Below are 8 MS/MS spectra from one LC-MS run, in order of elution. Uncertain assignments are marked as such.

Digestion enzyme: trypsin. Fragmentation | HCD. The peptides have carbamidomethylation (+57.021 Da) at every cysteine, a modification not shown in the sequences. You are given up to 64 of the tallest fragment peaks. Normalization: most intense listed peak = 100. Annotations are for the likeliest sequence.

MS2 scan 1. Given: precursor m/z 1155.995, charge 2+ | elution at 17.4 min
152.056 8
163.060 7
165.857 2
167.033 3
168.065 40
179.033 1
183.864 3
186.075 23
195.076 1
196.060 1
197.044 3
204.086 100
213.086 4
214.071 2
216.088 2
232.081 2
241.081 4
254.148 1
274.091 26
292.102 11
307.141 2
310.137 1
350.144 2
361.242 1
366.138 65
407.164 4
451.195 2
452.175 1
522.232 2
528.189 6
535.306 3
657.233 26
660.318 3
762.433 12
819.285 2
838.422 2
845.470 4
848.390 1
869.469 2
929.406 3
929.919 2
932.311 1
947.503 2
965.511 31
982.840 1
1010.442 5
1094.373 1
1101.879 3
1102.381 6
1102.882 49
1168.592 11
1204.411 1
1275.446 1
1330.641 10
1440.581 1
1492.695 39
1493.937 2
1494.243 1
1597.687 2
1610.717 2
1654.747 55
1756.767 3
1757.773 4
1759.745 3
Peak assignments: 168.07 [oxonium HexNAc-2H2O], 186.08 [oxonium HexNAc-H2O], 204.09 [oxonium HexNAc], 274.09 [oxonium NeuAc-H2O], 292.10 [oxonium NeuAc], 361.24 [y_3], 366.14 [oxonium HexHexNAc], 528.19 [oxonium Hex2HexNAc], 535.31 [y_5], 657.23 [oxonium HexHexNAcNeuAc], 762.43 [Y0], 965.51 [Y1], 1168.59 [Y2], 1330.64 [Y3], 1492.70 [Y4], 1654.75 [Y5]
Suggested sequence: LN(+1548.54)SSTIK
Confidence: high
Lower-ranked matches: none found
Calculated mass: 2309.9732 Da
Matched intensity: 73%
Observed mass: 2309.975 Da
Order not shown by the fragments: L1-N2, T5-K7

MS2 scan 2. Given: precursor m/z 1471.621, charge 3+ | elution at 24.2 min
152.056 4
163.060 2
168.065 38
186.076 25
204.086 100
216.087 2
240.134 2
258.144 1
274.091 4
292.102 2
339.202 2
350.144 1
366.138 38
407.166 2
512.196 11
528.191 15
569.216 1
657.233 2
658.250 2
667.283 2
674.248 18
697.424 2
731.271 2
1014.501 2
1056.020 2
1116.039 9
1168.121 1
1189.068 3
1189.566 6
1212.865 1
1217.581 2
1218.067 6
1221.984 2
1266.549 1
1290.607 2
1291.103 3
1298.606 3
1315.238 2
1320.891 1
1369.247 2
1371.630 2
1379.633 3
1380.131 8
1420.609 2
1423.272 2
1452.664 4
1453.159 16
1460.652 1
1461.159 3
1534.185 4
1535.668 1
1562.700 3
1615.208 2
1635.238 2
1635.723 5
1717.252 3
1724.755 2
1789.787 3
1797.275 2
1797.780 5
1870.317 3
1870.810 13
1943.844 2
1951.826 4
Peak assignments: -
Suggested sequence: not identified
Observed mass: 4411.841 Da

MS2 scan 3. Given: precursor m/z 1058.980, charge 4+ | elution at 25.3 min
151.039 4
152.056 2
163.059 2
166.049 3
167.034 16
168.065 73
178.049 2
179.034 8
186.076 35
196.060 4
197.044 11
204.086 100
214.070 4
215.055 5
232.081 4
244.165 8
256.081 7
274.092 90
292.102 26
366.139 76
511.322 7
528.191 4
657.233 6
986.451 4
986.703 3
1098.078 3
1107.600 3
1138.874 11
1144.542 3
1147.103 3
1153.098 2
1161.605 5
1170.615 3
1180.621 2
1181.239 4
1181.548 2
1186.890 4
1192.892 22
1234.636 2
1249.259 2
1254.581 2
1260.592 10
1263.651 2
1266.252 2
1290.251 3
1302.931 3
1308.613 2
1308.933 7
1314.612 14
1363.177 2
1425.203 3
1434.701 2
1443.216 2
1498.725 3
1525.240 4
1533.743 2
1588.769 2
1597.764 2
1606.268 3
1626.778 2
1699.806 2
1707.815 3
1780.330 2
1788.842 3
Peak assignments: -
Suggested sequence: none found
Observed mass: 4231.891 Da

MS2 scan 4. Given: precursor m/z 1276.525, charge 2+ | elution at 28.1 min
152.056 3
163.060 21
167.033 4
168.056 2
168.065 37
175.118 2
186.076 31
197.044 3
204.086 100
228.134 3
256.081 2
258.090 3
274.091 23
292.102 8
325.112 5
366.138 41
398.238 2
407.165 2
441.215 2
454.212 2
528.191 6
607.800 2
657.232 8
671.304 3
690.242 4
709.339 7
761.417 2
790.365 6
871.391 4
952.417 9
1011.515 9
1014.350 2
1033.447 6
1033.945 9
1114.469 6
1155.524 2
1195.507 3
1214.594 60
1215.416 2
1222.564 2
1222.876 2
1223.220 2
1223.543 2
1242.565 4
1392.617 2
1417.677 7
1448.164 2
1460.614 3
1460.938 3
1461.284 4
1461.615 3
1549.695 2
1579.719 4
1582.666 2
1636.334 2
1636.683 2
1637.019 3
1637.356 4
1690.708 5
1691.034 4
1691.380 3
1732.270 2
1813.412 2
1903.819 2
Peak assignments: 168.07 [oxonium HexNAc-2H2O], 186.08 [oxonium HexNAc-H2O], 204.09 [oxonium HexNAc], 228.13 [b_2], 366.14 [oxonium HexHexNAc], 441.22 [y_3], 528.19 [oxonium Hex2HexNAc], 607.80 [Y1++], 671.30 [y_5], 709.34 [Y2++], 790.37 [Y3++], 871.39 [Y4++], 952.42 [Y5++], 1011.52 [Y0], 1214.59 [Y1], 1417.68 [Y2], 1579.72 [Y3], 1903.82 [Y5]
Suggested sequence: INITEMYK plus an N-glycan near 1541 Da; its composition is open
Confidence: high
Lower-ranked matches: none found
Observed mass: 2551.035 Da

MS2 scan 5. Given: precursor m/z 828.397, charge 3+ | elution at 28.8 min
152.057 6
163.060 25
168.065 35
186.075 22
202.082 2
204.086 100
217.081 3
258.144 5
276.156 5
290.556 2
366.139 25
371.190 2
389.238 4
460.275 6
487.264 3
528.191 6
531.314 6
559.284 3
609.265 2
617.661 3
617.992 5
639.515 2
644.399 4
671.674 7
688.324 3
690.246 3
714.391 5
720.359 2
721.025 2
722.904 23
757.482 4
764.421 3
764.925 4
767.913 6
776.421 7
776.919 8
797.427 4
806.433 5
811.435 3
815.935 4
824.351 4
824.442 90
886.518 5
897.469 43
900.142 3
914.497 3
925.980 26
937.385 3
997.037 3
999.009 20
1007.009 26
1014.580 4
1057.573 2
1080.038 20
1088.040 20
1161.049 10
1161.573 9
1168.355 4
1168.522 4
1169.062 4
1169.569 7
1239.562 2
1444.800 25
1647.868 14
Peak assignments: 168.07 [oxonium HexNAc-2H2O], 186.08 [oxonium HexNAc-H2O], 202.08 [b_2], 204.09 [oxonium HexNAc], 258.14 [y_2-H2O], 276.16 [y_2], 366.14 [oxonium HexHexNAc], 371.19 [internal QEI], 389.24 [y_3], 460.28 [y_4], 528.19 [oxonium Hex2HexNAc], 531.31 [y_5], 559.28 [b_5], 617.66 [Y2+++], 617.99 [Y2+++ isotope], 644.40 [y_6], 671.67 [Y3+++], 688.32 [b_6], 722.90 [Y0++], 757.48 [y_7], 824.44 [Y1++], 886.52 [y_8], 897.47 [b_8-NH3], 914.50 [b_8], 925.98 [Y2++], 999.01 [Y2+Fuc++], 1007.01 [Y3++], 1014.58 [y_9], 1088.04 [Y4++], 1169.06 [Y5++], 1169.57 [Y5++ isotope], 1444.80 [Y0], 1647.87 [Y1]
Suggested sequence: N(+1038.38)STKQEILAALEK
Confidence: high
Lower-ranked matches: none found
Calculated mass: 2482.1684 Da
Matched intensity: 77%
Observed mass: 2482.169 Da
Order not shown by the fragments: N1-S2, T3-K4, E12-K13

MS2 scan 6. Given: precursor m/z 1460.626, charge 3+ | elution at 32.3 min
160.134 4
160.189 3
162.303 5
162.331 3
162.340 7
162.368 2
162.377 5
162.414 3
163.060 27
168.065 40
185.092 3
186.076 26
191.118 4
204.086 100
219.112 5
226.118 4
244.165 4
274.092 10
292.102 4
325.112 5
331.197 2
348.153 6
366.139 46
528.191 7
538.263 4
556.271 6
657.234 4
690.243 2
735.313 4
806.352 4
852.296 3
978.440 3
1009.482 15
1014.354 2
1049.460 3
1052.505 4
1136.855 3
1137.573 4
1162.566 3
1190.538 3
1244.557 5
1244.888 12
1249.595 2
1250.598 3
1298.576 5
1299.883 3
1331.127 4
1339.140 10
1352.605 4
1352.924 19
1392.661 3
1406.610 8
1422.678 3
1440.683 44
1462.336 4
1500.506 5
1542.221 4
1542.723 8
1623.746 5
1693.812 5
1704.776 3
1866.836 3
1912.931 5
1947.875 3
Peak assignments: 168.07 [oxonium HexNAc-2H2O], 185.09 [internal PS], 186.08 [oxonium HexNAc-H2O], 191.12 [a_2], 204.09 [oxonium HexNAc], 219.11 [b_2], 244.17 [y_2], 331.20 [y_3], 348.15 [b_3], 366.14 [oxonium HexHexNAc], 528.19 [oxonium Hex2HexNAc], 1009.48 [y_9], 1137.57 [y_10], 1190.54 [Y5+++], 1339.14 [Y0++], 1440.68 [Y1++], 1542.22 [Y2++], 1542.72 [Y2++ isotope]
Suggested sequence: FAEINGSALCSYNLKPSEYTTSPK plus an N-glycan near 1703 Da; its composition is open
Confidence: high
Lower-ranked matches: none found
Observed mass: 4378.856 Da

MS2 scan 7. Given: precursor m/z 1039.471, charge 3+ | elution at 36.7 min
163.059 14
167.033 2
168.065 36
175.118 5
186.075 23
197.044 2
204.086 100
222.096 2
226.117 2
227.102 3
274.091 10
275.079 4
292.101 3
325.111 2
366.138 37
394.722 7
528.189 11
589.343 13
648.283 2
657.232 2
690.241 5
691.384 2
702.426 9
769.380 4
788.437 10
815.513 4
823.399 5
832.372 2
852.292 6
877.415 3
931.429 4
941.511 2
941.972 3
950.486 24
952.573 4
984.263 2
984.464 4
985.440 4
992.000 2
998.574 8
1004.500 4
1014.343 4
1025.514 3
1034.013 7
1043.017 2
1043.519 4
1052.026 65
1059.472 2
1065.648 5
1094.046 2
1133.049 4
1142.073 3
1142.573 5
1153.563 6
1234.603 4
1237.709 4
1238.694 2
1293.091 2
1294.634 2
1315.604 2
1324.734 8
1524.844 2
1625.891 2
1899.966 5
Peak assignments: 168.07 [oxonium HexNAc-2H2O], 175.12 [y_1], 186.08 [oxonium HexNAc-H2O], 204.09 [oxonium HexNAc], 275.08 [b_2], 366.14 [oxonium HexHexNAc], 528.19 [oxonium Hex2HexNAc], 589.34 [y_5], 702.43 [y_6], 769.38 [Y2+++], 815.51 [y_7], 823.40 [Y3+++], 877.42 [Y4+++], 931.43 [Y5+++], 950.49 [Y0++], 952.57 [y_8], 1052.03 [Y1++], 1065.65 [y_9], 1153.56 [Y2++], 1237.71 [y_11], 1315.60 [Y4++], 1324.73 [y_12], 1524.84 [y_14], 1625.89 [y_15], 1899.97 [Y0]
Suggested sequence: NCTSISGDLHILPVAFR carrying about 1216 Da of N-glycan of unsettled composition
Confidence: high
Lower-ranked matches: none found
Observed mass: 3115.391 Da

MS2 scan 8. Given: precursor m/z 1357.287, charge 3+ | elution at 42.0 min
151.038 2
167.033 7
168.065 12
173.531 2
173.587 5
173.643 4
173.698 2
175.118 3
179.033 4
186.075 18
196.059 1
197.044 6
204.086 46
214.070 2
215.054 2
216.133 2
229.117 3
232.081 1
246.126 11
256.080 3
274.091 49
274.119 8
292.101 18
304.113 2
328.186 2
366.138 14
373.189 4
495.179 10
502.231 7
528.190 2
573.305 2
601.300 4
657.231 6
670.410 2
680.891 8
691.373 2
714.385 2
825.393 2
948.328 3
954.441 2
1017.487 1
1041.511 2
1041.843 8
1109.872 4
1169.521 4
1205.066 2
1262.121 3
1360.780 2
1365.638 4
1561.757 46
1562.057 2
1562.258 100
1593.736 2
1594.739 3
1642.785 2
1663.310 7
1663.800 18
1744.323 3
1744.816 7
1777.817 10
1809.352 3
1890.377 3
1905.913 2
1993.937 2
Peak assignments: 168.07 [oxonium HexNAc-2H2O], 175.12 [y_1], 186.08 [oxonium HexNAc-H2O], 204.09 [oxonium HexNAc], 216.13 [internal SK], 229.12 [internal VE], 246.13 [a_2], 274.09 [oxonium NeuAc-H2O], 274.12 [b_2], 292.10 [oxonium NeuAc], 304.11 [internal SDT], 328.19 [internal VEV], 366.14 [oxonium HexHexNAc], 373.19 [b_3], 502.23 [b_4], 573.31 [a_5], 601.30 [b_5], 657.23 [oxonium HexHexNAcNeuAc], 714.39 [b_6], 825.39 [y_6], 1017.49 [b_9], 1041.51 [Y0+++], 1169.52 [y_9], 1205.07 [y_21++], 1365.64 [y_11], 1561.76 [Y0++], 1562.26 [Y0++ isotope], 1593.74 [y_13], 1594.74 [y_13 isotope], 1663.31 [Y1++], 1663.80 [Y1++ isotope], 1777.82 [y_15], 1905.91 [y_16]
Suggested sequence: CIVEVISDTLSKPSPMPVSQECFETLR, carrying O-linked sugar of composition HexNAc1Hex1NeuAc2 (+947.323 Da) at an undetermined site
Confidence: high
Lower-ranked matches: none found
Observed mass: 4068.839 Da